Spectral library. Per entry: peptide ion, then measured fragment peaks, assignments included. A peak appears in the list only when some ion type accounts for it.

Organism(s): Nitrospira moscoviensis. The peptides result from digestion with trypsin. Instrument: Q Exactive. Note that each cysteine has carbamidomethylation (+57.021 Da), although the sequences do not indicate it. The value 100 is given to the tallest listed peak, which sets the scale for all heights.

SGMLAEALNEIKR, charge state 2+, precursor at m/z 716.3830
(104.053 90) = imm M
(112.087 9) = imm R-NH3
(175.118 60) = y1
(217.136 14) = ML-CO internal
(245.131 10) = ML internal
(276.101 85) = b3
(389.179 17) = b4
(460.222 13) = b5
(659.378 22) = y5
(772.456 13) = y6
(843.500 57) = y7
(972.542 60) = y8
(1043.579 100) = y9
Estimated confidence: 0.99